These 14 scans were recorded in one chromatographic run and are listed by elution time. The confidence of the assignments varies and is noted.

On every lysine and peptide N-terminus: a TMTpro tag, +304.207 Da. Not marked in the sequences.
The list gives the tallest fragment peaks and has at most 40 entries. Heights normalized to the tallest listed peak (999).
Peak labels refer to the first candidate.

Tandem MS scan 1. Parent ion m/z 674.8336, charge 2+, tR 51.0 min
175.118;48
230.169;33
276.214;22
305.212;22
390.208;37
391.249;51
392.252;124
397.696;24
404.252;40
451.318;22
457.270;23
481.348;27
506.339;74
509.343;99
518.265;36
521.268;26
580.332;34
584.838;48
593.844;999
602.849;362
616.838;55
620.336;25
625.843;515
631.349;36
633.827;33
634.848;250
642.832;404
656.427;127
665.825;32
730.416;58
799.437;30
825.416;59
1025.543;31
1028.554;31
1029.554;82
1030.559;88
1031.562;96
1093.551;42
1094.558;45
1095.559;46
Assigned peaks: 625.843 is p-H3PO4++, 642.832 is p-CH4SO++, 730.416 is y6+, 175.118 is y1+, 390.208 is y3+, 631.349 is y5+, 518.265 is y4+, 665.825 is p-H2O++, 799.437 is y7-H3PO4+, 521.268 is b2-H3PO4+, 620.336 is b3-H3PO4+, 305.212 is cleaved tag
Potential peptides:
  M[Oxidation]S[Phospho]VLQSQR - 95%
Modified residues: oxidation on M1 and phosphorylation on S2; Calculated mass: 1347.6542 Da; Share of listed intensity explained: 30%; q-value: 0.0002; Neutral mass: 1347.653 Da

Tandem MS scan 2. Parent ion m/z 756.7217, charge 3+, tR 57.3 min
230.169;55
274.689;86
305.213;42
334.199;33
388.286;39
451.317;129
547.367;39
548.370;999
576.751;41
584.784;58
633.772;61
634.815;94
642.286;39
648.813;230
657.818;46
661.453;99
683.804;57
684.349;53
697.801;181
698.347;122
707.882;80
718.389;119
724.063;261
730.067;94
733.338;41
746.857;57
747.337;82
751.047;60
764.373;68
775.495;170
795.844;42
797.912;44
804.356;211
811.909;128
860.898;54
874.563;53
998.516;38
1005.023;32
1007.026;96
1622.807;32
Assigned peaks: 548.370 is y2+, 724.063 is p-H3PO4+++, 648.813 is b8-H3PO4++, 804.356 is b10++, 697.801 is b8++, 775.495 is y4+, 451.317 is y1+, 811.909 is b11-H3PO4++, 698.347 is b9-H3PO4++, 661.453 is y3+, 274.689 is y2++, 747.337 is b9++, 633.772 is b7++, 751.047 is p-NH3+++, 584.784 is b7-H3PO4++, 860.898 is b11++, 874.563 is y5+, 305.213 is cleaved tag, 795.844 is b10-NH3++, 576.751 is b6++, 334.199 is b3-H3PO4++, 1622.807 is b11-H3PO4+
Potential peptides:
  HRS[Phospho]EEENQVNLPK - 95%
Modified residues: phosphorylation on S3; Calculated mass: 2267.1557 Da; Share of listed intensity explained: 74%; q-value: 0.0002; Neutral mass: 2267.143 Da

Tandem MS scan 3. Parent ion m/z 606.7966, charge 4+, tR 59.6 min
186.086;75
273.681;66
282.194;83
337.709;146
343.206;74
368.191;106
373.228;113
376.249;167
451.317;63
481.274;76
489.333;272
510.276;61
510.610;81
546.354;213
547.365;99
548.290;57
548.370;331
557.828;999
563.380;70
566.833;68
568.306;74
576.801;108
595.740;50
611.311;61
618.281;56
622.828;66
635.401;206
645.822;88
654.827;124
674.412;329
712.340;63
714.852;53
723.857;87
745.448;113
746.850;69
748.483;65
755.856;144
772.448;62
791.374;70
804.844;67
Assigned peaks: 674.412 is b4+, 489.333 is b2+, 546.354 is b3+, 376.249 is b1+, 755.856 is y11-H3PO4++, 654.827 is y9-H3PO4++, 745.448 is b5+, 576.801 is y7++, 791.374 is y12-H3PO4++, 804.844 is y11++, 712.340 is y10-H3PO4++, 611.311 is y8-H3PO4++, 548.290 is y6++
Potential peptides:
  ALGQAASDSS[Phospho]GPEDM[Oxidation]KR - 85%
  ALGQAASDS[Phospho]SGPEDM[Oxidation]KR - 15%
Modified residues: phosphorylation on S10 and oxidation on M15; Calculated mass: 2423.1649 Da; Share of listed intensity explained: 35%; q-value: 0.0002; Neutral mass: 2423.157 Da

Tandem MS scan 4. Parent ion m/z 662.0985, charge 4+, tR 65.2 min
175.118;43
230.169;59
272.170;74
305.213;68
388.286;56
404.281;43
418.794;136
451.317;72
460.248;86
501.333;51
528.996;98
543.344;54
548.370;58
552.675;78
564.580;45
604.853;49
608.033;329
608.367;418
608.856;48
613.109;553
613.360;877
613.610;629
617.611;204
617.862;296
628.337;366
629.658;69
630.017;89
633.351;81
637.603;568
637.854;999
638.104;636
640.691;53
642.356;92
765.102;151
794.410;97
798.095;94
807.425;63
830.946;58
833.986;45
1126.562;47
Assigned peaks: 637.854 is p-H3PO4++++ iso1, 638.104 is p-H3PO4++++ iso2, 637.603 is p-H3PO4++++, 628.337 is y6+, 418.794 is b2++, 794.410 is y8-H3PO4+, 460.248 is y4+, 305.213 is cleaved tag, 404.281 is b1+, 175.118 is y1+
Potential peptides:
  VKPVGAAGAS[Phospho]RAPS[Phospho]PAPSTR - 75%
Neutral mass: 2644.365 Da

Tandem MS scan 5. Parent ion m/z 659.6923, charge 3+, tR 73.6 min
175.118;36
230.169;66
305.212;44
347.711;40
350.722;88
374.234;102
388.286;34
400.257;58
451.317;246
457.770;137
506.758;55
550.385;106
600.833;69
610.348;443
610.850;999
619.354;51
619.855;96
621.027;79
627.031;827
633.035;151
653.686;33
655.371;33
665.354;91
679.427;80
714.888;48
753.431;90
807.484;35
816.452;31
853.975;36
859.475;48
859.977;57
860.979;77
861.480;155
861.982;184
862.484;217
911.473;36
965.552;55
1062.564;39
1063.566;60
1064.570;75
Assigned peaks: 627.031 is p-H3PO4+++, 451.317 is y1+, 457.770 is b6-H3PO4++, 550.385 is y2+, 665.354 is b10-H3PO4++, 350.722 is b4-H3PO4++, 679.427 is y3+, 600.833 is b9-H3PO4++, 400.257 is b5-H3PO4++, 965.552 is y6+, 506.758 is b6++, 714.888 is b11-H3PO4++, 305.212 is cleaved tag, 1062.564 is y7-H2O+, 807.484 is y4+, 653.686 is p-H2O+++
Potential peptides:
  RGLS[Phospho]VDSAQEVK - 98%
Modified residues: phosphorylation on S4; Calculated mass: 1976.0589 Da; Share of listed intensity explained: 39%; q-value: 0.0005; Neutral mass: 1976.055 Da

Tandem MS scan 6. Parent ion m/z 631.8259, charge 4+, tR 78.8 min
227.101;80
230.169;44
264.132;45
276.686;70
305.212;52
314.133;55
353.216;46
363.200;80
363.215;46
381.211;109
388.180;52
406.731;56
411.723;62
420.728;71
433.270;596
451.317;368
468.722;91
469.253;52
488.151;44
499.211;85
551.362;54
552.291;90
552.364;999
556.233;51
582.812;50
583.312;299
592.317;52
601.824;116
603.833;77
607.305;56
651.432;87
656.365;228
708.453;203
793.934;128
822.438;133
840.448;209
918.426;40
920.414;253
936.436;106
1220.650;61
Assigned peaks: 552.364 is y2+, 433.270 is b1+, 451.317 is y1+, 920.414 is b6-H2O+, 656.365 is b4-H3PO4+, 840.448 is b6-H3PO4+, 708.453 is y4+, 793.934 is y13++, 381.211 is int(PPSV), 651.432 is y3+, 499.211 is int(PESGQ), 227.101 is int(PE), 603.833 is y9++, 276.686 is y2++, 1220.650 is b10-H3PO4+, 607.305 is int(PPSVPE), 314.133 is int(PES), 305.212 is cleaved tag, 556.233 is int(PESGQG)
Potential peptides:
  QPGS[Phospho]PSPPSVPESGQGVTK - 85%
Modified residues: phosphorylation on S4; Calculated mass: 2523.2867 Da; Share of listed intensity explained: 70%; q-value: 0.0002; Neutral mass: 2523.274 Da

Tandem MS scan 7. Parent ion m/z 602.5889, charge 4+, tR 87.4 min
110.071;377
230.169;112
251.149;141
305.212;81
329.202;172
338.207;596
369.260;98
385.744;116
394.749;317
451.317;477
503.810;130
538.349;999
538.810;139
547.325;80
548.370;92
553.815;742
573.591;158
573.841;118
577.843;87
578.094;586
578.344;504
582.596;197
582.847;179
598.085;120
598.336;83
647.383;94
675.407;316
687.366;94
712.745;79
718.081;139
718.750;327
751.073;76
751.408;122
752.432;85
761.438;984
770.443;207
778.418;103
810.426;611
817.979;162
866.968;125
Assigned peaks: 538.349 is y2+, 761.438 is b9-H3PO4++, 810.426 is b9++, 338.207 is y3++, 578.094 is p-H3PO4++++, 578.344 is p-H3PO4++++ iso1, 451.317 is y1+, 110.071 is imm. H, 394.749 is y4++, 675.407 is y3+, 329.202 is y3-H2O++, 817.979 is b10-H3PO4++, 251.149 is int(IH), 503.810 is b4-H3PO4++, 866.968 is b10++, 751.408 is y11-H3PO4++, 598.085 is p-H2O++++, 385.744 is y4-H2O++, 369.260 is b1++, 687.366 is b7-H2O++, 647.383 is b7-H3PO4++, 598.336 is p-NH3++++, 305.212 is cleaved tag, 547.325 is b5-H3PO4++
Potential peptides:
  KAES[Phospho]SLSLDIHSK - 90%
Modified residues: phosphorylation on S4; Calculated mass: 2406.3341 Da; Share of listed intensity explained: 72%; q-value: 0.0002; Neutral mass: 2406.326 Da

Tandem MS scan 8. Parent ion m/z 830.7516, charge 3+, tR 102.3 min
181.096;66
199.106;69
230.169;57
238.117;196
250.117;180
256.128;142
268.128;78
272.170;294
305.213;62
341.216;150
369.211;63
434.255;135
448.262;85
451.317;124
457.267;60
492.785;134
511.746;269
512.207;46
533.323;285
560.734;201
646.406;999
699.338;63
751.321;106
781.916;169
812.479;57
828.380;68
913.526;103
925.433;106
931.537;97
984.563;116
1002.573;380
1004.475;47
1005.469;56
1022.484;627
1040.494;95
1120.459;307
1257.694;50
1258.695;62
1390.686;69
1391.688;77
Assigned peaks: 646.406 is b3+, 1022.484 is y9-H3PO4+, 1002.573 is b7+, 1120.459 is y9+, 272.170 is y2+, 533.323 is b2+, 511.746 is y9-H3PO4++, 560.734 is y9++, 238.117 is int(PTG-H2O), 256.128 is int(PTG), 434.255 is b1+, 984.563 is b7-H2O+, 925.433 is y8-H3PO4+, 913.526 is b6-H2O+, 931.537 is b6+, 1391.688 is y13-H3PO4+ iso1, 1390.686 is y13-H3PO4+, 199.106 is int(PT), 828.380 is y7-H3PO4+, 181.096 is int(PT-H2O), 369.211 is int(PTGI), 699.338 is y6-H3PO4+, 305.213 is cleaved tag, 1258.695 is b10+ iso1, 812.479 is b5-H2O+, 1257.694 is b10+, 512.207 is y8++
Potential peptides:
  EVLPSTAPTGIPPETQES[Phospho]PR - 90%
Modified residues: phosphorylation on S18; Calculated mass: 2489.2375 Da; Share of listed intensity explained: 79%; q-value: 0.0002; Neutral mass: 2489.233 Da

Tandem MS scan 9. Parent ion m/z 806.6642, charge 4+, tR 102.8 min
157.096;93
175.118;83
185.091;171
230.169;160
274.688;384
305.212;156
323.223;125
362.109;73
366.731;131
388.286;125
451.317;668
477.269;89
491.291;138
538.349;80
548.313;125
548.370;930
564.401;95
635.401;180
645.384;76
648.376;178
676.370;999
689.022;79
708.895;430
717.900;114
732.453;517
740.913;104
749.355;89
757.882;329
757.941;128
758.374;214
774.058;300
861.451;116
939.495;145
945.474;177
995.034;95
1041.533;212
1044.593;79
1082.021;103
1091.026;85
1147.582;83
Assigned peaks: 676.370 is b3+, 548.370 is y2+, 451.317 is y1+, 732.453 is y4+, 274.688 is y2++, 1041.533 is b17-H3PO4++, 635.401 is y3+, 648.376 is a3+, 185.091 is int(PS), 305.212 is cleaved tag, 939.495 is b6-H3PO4+, 491.291 is b1+, 366.731 is y4++, 548.313 is b2+, 995.034 is y16++, 157.096 is int(PS-CO), 1044.593 is y7+, 362.109 is int(PPS[Phospho])
Potential peptides:
  WGQPPS[Phospho]PTPVPRPPDADPNTPSPK - 75%
  WGQPPSPT[Phospho]PVPRPPDADPNTPSPK - 15%
Neutral mass: 3222.628 Da

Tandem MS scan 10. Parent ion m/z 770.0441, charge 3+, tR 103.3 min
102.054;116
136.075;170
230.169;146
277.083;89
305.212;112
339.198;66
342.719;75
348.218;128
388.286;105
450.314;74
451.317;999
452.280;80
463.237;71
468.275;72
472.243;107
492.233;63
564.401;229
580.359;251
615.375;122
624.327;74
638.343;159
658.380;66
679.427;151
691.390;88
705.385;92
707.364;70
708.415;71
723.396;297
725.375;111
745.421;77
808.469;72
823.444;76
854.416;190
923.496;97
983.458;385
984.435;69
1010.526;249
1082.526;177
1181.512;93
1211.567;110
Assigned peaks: 451.317 is y1+, 723.396 is b4-H3PO4+, 1010.526 is y6+, 564.401 is y2+, 136.075 is imm. Y, 679.427 is y3+, 102.054 is imm. E, 305.212 is cleaved tag, 923.496 is y5+, 1181.512 is b8-H2O+, 624.327 is b3-H3PO4+, 468.275 is b1+, 808.469 is y4+, 984.435 is b5+
Potential peptides:
  YSS[Phospho]VYGASVSDEDLK - 60%
  YS[Phospho]SVYGASVSDEDLK - 35%
Neutral mass: 2307.110 Da

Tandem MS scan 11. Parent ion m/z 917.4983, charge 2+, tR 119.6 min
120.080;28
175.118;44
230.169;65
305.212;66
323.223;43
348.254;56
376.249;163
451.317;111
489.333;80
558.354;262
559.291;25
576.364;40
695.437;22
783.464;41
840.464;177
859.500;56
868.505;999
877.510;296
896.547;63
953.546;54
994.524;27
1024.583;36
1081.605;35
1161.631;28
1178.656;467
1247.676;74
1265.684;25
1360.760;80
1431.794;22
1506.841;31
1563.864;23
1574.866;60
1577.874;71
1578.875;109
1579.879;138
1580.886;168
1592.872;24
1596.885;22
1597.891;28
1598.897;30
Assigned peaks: 868.505 is p-H3PO4++, 1178.656 is y12+, 558.354 is b3-H3PO4+, 840.464 is y8+, 376.249 is b1+, 489.333 is b2+, 1360.760 is y14-H3PO4+, 1247.676 is y13-H3PO4+, 305.212 is cleaved tag, 896.547 is b7-H3PO4+, 348.254 is a1+, 953.546 is y9+, 175.118 is y1+, 783.464 is b6-H3PO4+, 1024.583 is y10+, 1081.605 is y11+, 1161.631 is y12-NH3+, 994.524 is b7+, 559.291 is y5+
Potential peptides:
  ALS[Phospho]PGALPALAAQNR - 99%
Modified residues: phosphorylation on S3; Calculated mass: 1832.9834 Da; Share of listed intensity explained: 66%; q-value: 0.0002; Neutral mass: 1832.982 Da

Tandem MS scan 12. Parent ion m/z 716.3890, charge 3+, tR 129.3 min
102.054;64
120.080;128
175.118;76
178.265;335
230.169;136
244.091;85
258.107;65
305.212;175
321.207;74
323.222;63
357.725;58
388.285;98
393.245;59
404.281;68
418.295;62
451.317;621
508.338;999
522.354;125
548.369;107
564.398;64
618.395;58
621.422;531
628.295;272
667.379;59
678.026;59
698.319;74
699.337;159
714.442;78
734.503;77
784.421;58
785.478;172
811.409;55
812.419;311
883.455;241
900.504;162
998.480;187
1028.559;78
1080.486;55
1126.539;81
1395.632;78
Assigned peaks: 508.338 is y2+, 451.317 is y1+, 621.422 is y3+, 812.419 is b4+, 883.455 is b5+, 998.480 is b6+, 305.212 is cleaved tag, 785.478 is b5-H3PO4+, 900.504 is b6-H3PO4+, 699.337 is b3+, 244.091 is int(DQ), 1126.539 is b7+, 714.442 is b4-H3PO4+, 1028.559 is b7-H3PO4+, 1395.632 is b10-H2O+, 734.503 is y4+, 258.107 is int(QE), 102.054 is imm. E, 784.421 is a4+
Potential peptides:
  S[Phospho]LNIADQEGTLLGK - 95%
Modified residues: phosphorylation on S1; Calculated mass: 2146.1532 Da; Share of listed intensity explained: 67%; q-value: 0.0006; Neutral mass: 2146.145 Da

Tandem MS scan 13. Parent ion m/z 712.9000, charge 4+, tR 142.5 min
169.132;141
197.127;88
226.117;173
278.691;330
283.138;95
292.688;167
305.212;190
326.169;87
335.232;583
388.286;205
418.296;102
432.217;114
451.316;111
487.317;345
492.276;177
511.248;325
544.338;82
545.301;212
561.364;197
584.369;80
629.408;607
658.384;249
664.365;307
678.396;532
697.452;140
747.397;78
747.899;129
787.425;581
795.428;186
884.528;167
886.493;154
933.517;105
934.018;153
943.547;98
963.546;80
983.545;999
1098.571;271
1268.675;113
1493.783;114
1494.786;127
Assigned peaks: 983.545 is y8+, 629.408 is b6-H3PO4++, 787.425 is y6+, 678.396 is b6++, 487.317 is b2-H3PO4+, 511.248 is int(PQGLD), 1098.571 is y9+, 658.384 is y5+, 545.301 is y4+, 561.364 is int(QK), 305.212 is cleaved tag, 795.428 is b4+, 492.276 is y8++, 226.117 is int(PQ), 884.528 is b11-H3PO4++, 886.493 is y7+, 934.018 is b11++ iso1, 169.132 is int(PV-CO), 697.452 is b4-H3PO4+, 747.899 is y13++ iso1, 1494.786 is y13+ iso1, 432.217 is y3+, 1493.783 is y13+, 1268.675 is y11+, 933.517 is b11++, 418.296 is b1+, 283.138 is int(PQG), 197.127 is int(PV), 326.169 is int(LDP), 963.546 is y14++, 584.369 is b3-H3PO4+, 747.397 is y13++
Potential peptides:
  IS[Phospho]PIQKPQGLDPVEILQER - 98%
Modified residues: phosphorylation on S2; Calculated mass: 2847.5756 Da; Share of listed intensity explained: 79%; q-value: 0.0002; Neutral mass: 2847.571 Da

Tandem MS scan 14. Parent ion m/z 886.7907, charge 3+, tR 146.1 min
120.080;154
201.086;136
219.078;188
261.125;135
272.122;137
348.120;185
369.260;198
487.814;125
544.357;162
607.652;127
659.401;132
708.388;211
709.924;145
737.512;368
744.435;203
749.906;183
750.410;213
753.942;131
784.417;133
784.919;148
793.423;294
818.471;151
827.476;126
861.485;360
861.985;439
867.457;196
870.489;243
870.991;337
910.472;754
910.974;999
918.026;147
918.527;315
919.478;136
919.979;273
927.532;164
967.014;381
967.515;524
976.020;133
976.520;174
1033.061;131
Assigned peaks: 910.974 is b11-H2O++ iso1, 910.472 is b11-H2O++, 967.515 is b12-NH3++, 967.014 is b12-H2O++, 737.512 is b1+, 870.991 is b11-H3PO4++ iso1, 793.423 is b9-H2O++, 919.979 is b11++ iso1, 870.489 is b11-H3PO4++, 750.410 is b8-H2O++ iso1, 708.388 is b7++, 369.260 is b1++, 219.078 is int(M[Oxidation]A), 348.120 is int(M[Oxidation]AE), 749.906 is b8-H2O++, 976.520 is b12++ iso1, 544.357 is b5-H3PO4++, 120.080 is imm. F, 709.924 is b8-H3PO4++, 272.122 is int(AEA), 201.086 is int(AE), 919.478 is b11++, 261.125 is int(LM[Oxidation]), 976.020 is b12++, 659.401 is b7-H3PO4++, 487.814 is b4-H3PO4++
Potential peptides:
  KPAS[Phospho]ITETSFSLLM[Oxidation]AEAAS - 85%
Modified residues: phosphorylation on S4 and oxidation on M14; Calculated mass: 2657.3520 Da; Share of listed intensity explained: 71%; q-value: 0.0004; Neutral mass: 2657.350 Da

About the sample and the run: Sample conditions: fraction: 5. Protease: trypsin. Method used for fragmentation: HCD.